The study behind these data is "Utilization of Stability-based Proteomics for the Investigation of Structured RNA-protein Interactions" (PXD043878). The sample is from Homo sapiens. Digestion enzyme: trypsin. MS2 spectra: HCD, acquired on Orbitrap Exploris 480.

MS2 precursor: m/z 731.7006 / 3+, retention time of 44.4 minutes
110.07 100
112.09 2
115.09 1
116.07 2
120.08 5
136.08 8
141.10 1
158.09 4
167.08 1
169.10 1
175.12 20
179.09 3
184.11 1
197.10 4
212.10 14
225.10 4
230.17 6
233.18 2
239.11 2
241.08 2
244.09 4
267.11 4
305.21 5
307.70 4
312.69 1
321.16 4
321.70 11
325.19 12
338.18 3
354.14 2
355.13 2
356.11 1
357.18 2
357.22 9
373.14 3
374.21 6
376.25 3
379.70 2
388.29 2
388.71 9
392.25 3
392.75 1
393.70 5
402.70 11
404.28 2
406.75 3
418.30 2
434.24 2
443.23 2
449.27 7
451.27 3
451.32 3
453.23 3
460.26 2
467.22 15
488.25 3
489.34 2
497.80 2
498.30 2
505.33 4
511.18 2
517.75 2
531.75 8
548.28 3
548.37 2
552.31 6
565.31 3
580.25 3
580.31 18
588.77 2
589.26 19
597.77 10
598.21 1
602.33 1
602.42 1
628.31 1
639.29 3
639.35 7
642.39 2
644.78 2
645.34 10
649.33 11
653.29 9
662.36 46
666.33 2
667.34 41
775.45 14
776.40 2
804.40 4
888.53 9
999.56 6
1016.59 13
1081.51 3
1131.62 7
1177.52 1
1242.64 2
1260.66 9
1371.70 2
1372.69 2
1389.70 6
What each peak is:
mz,ion
110.07,imm. H
112.09,imm. R-17
136.08,imm. Y
158.09,y1-17
175.12,y1
184.11,internal-PN-28
197.10,internal-SH-28
212.10,internal-PN
225.10,internal-SH
239.11,internal-HE-28
244.09,internal-DQ
267.11,internal-HE
305.21,cleaved tag
321.16,y2-17
325.19,internal-IPN
338.18,y2
354.14,internal-SHE
355.13,internal-EDQ-18
357.18,internal-DQL
373.14,internal-EDQ
392.25,b1
393.70,b5-18(2+)
402.70,b5(2+)
434.24,y3-17
449.27,b2
451.27,y3
467.22,b6(2+)
488.25,internal-PNLY
511.18,internal-HEED
531.75,b7(2+)
548.28,y4-17
552.31,a3
565.31,y4
580.25,b8-18(2+)
580.31,b3
589.26,b8(2+)
639.35,a4
645.34,y5-17
649.33,b4-18
653.29,b9(2+)
662.36,y5
667.34,b4
775.45,y6
776.40,a5
804.40,b5
888.53,y7
999.56,y8-17
1016.59,y8
1131.62,y9
1177.52,b8
1242.64,y10-18
1260.66,y10
1371.70,y11-18
1372.69,y11-18 iso1
1389.70,y11
Ranking:
- (tmtpro)-SGMSHEEDQLIPNLYR	0.99
Mods: a TMTpro tag on the N-terminus
Molecular formula: C88[13C]7H150N24[15N]2O31S
Theoretical neutral mass: 2192.0857 Da
Mass error: -2.6 ppm
Matched intensity: 79%
Backbone bonds with an ion: 15 of 15
Species: Homo sapiens
Order not fixed by the main ion series: none